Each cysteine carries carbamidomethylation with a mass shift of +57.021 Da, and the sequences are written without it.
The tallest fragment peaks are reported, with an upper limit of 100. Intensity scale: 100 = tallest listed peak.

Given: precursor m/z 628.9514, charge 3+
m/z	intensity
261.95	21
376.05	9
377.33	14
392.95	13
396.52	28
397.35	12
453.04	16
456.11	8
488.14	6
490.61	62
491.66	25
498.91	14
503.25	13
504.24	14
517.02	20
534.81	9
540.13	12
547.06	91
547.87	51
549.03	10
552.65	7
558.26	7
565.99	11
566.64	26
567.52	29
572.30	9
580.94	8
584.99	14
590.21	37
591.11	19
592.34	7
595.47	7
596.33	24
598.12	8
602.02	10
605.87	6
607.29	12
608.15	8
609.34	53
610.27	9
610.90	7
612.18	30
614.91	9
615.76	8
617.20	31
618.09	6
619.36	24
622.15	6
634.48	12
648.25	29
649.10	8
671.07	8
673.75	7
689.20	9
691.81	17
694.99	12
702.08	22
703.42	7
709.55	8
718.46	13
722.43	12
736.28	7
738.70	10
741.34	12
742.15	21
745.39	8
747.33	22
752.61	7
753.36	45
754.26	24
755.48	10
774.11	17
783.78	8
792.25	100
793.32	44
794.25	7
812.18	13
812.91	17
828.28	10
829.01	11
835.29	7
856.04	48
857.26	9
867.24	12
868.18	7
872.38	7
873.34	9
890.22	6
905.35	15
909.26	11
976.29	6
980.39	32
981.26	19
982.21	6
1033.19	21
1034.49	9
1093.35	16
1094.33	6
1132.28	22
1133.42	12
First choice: no reliable match

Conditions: The protease used was trypsin. Precursors were fragmented using CID. Low-resolution MS/MS; allow 0.5 m/z on fragment masses.